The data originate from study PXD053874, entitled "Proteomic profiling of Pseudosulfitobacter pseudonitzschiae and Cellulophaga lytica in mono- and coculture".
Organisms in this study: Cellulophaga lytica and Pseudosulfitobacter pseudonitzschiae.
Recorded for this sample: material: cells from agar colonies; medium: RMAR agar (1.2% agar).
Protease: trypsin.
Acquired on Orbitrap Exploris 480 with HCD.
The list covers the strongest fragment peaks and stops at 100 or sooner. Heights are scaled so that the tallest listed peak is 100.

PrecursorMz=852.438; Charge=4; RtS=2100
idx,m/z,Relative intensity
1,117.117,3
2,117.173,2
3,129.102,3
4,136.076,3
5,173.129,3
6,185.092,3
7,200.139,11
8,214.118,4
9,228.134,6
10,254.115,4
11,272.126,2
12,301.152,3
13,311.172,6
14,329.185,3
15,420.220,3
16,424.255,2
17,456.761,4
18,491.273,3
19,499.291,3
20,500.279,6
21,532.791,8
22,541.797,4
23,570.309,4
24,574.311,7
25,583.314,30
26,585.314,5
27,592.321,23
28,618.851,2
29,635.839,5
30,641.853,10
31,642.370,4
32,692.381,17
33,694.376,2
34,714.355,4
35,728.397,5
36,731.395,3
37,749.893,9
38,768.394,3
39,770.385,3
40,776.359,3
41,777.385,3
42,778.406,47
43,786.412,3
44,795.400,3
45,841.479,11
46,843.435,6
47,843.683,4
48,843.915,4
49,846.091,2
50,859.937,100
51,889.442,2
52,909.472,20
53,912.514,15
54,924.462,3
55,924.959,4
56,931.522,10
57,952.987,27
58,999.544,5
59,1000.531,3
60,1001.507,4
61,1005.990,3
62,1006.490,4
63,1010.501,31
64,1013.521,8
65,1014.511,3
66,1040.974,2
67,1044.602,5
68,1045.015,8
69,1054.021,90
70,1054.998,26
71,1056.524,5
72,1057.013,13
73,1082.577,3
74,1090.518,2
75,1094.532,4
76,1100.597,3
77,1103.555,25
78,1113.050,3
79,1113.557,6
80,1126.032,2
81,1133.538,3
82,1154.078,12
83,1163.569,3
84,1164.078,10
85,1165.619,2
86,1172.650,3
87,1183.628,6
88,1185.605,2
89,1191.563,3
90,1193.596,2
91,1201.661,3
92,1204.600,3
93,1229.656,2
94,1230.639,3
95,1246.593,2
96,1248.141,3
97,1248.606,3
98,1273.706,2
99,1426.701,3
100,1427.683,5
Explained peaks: 859.937 [y16^2], 1054.021 [y20^2], 778.406 [y15^2], 1010.501 [y19^2], 952.987 [y18^2], 1103.555 [y21^2], 592.321 [b12-H2O^2], 909.472 [y17^2], 692.381 [y13^2], 912.514 [b9], 1154.078 [y22^2], 841.479 [b8], 641.853 [b13-H2O^2], 749.893 [y14^2], 1013.521 [y10], 1045.015 [y20-H2O^2], 500.279 [b10^2], 1183.628 [b12-H2O], 999.544 [b10], 728.397 [b7], 585.314 [y11^2], 635.839 [y12^2], 456.761 [b9^2], 1001.507 [y19-H2O^2], 214.118 [b2], 541.797 [b11-H2O^2], 714.355 [y7-NH3], 731.395 [y7], 1204.600 [y23^2], 1100.597 [b11], 136.076 [imm(Y)], 795.400 [b16^2], 491.273 [b10-H2O^2], 1082.577 [b11-H2O], 329.185 [b6^2], 301.152 [b3], 694.376 [b14^2]
Best candidate: VNSLKDALASTTVSDSVYGDLTRPGQPMSIGAR
P(correct): 0.99
Molecular formula: C144H240N42O51S; Calculated monoisotopic mass: 3405.7198 Da; Matched intensity: 65%; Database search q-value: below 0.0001; Residues whose order the peaks leave open: V1-N2, L4-D6, P24-Q26, P27-R33